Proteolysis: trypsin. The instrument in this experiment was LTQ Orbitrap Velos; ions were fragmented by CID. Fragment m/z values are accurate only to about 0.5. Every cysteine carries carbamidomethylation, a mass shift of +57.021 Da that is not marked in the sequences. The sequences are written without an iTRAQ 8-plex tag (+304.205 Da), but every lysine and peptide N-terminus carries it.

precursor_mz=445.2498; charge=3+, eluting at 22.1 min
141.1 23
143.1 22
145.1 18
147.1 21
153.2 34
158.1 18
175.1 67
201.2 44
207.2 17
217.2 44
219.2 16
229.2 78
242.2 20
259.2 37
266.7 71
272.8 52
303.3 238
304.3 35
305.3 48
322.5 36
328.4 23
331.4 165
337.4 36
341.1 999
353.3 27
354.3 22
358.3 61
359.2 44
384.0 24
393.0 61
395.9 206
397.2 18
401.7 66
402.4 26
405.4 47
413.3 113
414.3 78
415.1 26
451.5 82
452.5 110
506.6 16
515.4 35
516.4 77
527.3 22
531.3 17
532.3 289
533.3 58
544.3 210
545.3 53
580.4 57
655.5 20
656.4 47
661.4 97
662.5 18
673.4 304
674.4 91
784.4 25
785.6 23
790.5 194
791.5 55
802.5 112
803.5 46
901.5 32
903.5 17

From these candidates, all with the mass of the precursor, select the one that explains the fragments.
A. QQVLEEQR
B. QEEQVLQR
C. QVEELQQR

QVEELQQR, choice C.

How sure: 99%
Peak assignments: [(673.4, "y5"), (532.3, "b2"), (303.3, "y2"), (544.3, "y4"), (395.9, "b4++"), (790.5, "b4"), (331.4, "b3++"), (413.3, "y3-H2O"), (802.5, "y6"), (452.5, "b5++"), (661.4, "b3"), (674.4, "y5 M+1"), (451.5, "y7++"), (516.4, "b6++"), (175.1, "y1"), (401.7, "y6++"), (533.3, "b2 M+1"), (580.4, "b7++"), (791.5, "b4 M+1"), (545.3, "y4 M+1"), (272.8, "y4++"), (656.4, "y5-NH3"), (405.4, "a1"), (803.5, "y6 M+1"), (337.4, "y5++"), (901.5, "y7"), (784.4, "y6-H2O"), (527.3, "y4-NH3"), (662.5, "b3 M+1"), (903.5, "b5")]